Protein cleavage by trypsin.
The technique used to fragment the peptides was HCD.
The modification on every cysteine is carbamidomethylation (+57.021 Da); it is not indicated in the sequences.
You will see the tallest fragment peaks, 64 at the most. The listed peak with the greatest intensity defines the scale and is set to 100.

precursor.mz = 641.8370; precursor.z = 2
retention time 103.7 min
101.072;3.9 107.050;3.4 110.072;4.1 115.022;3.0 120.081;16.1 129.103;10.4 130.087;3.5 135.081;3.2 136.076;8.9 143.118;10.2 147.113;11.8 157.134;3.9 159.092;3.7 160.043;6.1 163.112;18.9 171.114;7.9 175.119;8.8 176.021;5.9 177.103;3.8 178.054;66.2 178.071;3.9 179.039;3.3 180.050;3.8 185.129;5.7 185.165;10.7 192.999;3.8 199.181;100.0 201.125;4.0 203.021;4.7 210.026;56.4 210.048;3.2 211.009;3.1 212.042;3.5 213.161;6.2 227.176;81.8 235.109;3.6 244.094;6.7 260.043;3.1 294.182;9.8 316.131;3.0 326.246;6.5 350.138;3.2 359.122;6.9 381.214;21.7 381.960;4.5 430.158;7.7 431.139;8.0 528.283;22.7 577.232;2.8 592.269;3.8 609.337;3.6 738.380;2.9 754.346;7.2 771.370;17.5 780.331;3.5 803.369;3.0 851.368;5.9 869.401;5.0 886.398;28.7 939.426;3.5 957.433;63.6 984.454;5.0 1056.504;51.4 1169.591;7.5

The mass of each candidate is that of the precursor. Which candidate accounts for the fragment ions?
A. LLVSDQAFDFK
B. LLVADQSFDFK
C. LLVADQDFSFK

(C)
Counting the matched b and y ions gives 7 for A, 9 for B and 11 for C.

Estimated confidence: high
Explained peaks: 199.181 a2; 227.176 b2; 957.433 y8; 1056.504 y9; 886.398 y7; 528.283 y4; 381.214 y3; 771.370 y6; 120.081 F immonium; 147.113 y1; 185.165 int. LV-28; 129.103 y1-18; 143.118 int. VA-28; 294.182 y2; 171.114 int. VA; 430.158 int. ADQD; 1169.591 y10; 754.346 y6-17; 359.122 int. DQD; 244.094 int. DQ; 326.246 b3; 213.161 int. LV; 101.072 Q immonium; 235.109 int. FS; 130.087 y1-17; 939.426 y8-18; 350.138 int. DFS